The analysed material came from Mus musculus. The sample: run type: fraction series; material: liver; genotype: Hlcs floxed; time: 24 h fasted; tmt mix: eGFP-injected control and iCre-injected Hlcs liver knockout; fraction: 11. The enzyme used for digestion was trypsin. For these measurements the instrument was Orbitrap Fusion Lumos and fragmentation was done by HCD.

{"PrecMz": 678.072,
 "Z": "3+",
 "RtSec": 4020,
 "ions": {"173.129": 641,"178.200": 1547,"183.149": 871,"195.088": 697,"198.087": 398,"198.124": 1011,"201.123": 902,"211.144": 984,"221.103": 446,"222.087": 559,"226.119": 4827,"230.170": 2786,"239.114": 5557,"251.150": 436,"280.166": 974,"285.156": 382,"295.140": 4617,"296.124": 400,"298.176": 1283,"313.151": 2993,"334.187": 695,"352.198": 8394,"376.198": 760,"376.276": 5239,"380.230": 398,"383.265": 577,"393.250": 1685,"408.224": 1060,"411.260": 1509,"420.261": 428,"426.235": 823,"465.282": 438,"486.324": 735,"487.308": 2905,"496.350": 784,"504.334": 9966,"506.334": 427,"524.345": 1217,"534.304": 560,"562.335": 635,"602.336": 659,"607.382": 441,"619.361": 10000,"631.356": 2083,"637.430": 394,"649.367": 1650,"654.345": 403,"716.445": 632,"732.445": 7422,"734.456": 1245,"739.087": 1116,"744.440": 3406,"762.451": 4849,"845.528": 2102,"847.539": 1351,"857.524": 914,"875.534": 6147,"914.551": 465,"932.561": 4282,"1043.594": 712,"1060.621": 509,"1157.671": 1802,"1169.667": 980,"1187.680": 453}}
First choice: THLPLSLLPQSLLDQK[TMT6plex]
ID confidence: 99%
PTMs: a TMT 6/10/11-plex tag on K16
Elemental formula: C90[13C]4H159N22[15N]O26
Explained intensity: 89%
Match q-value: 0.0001
Neutral mass: 2031.194 Da
Identified fragments:
- 173.129: int. LS-CO
- 183.149: int. LP-CO
- 198.124: int. PQ-CO
- 201.123: int. LS
- 211.144: int. LP
- 221.103: b2-H2O
- 226.119: int. PQ
- 230.170: cleaved tag
- 239.114: b2
- 251.150: int. HL
- 280.166: int. PLS-H2O
- 295.140: int. PQS-H2O
- 298.176: int. PLS
- 313.151: int. PQS
- 334.187: b3-H2O
- 352.198: b3
- 376.276: y1
- 411.260: int. LPLS
- 426.235: int. LPQS
- 486.324: y2-H2O
- 487.308: y2-NH3
- 504.334: y2
- 524.345: int. PLSLL
- 562.335: b5
- 602.336: y3-NH3
- 619.361: y3
- 631.356: b6-H2O
- 649.367: b6
- 654.345: int. PQSLLD
- 732.445: y4
- 734.456: a7
- 744.440: b7-H2O
- 762.451: b7
- 845.528: y5
- 847.539: a8
- 857.524: b8-H2O
- 875.534: b8
- 914.551: y6-H2O
- 932.561: y6
- 1043.594: y7-NH3
- 1060.621: y7
- 1157.671: y8
- 1169.667: b11-H2O
- 1187.680: b11